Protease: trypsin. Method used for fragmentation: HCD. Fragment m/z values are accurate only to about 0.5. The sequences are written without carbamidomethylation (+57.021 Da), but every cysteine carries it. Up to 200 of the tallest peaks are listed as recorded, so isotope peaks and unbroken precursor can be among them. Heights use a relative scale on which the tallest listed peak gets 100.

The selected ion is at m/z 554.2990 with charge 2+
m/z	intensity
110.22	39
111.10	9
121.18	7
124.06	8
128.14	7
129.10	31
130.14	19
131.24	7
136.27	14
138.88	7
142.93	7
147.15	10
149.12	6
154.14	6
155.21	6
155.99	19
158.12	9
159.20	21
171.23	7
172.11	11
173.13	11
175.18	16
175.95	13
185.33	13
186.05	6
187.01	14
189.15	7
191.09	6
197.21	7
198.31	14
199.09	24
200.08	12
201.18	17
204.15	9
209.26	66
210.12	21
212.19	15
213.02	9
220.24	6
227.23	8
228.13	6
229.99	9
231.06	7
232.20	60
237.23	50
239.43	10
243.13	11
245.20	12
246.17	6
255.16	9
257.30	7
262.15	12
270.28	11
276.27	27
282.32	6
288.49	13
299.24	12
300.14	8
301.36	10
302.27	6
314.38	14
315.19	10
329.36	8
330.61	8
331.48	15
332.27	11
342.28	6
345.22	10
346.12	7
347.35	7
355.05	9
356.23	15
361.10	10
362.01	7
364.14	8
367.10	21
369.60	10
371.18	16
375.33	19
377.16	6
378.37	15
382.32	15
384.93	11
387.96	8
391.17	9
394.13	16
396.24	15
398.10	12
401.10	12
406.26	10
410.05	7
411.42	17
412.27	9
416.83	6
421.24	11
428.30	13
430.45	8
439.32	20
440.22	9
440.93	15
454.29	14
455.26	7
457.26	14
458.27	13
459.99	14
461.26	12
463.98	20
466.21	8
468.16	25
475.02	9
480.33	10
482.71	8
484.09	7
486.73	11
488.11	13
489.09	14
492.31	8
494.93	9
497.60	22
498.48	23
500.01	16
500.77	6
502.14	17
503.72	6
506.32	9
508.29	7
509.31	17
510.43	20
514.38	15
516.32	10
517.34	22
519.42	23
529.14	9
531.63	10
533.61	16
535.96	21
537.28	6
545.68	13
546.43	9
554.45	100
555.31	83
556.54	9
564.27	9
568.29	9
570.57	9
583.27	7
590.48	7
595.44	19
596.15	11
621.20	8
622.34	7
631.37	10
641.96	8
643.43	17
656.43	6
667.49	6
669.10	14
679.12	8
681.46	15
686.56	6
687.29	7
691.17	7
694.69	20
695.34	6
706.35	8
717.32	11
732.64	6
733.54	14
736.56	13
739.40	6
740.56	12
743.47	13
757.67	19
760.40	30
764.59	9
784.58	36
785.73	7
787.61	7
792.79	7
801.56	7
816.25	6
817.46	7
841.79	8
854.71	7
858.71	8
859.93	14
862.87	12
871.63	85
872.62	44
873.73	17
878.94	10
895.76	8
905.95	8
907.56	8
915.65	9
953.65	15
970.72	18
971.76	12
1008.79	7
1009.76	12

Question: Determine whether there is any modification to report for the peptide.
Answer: None to report.

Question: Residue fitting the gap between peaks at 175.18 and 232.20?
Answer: The residue matching the gap of 57.02 is glycine (G), residue mass 57.02.

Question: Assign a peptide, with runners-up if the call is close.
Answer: HVSPVQLDGR
How sure: 99%

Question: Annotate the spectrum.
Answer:
175.18	y1
209.26	a2
232.20	y2
237.23	b2
347.35	y3
421.24	b4
784.58	y7
785.73	y7 iso1
871.63	y8
872.62	y8 iso1
970.72	y9
971.76	y9 iso1

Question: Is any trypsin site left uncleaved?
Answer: None were missed.

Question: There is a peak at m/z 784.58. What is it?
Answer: m/z 784.58 is labelled y7, which refers to the last 7 residues (PVQLDGR), charge 1+.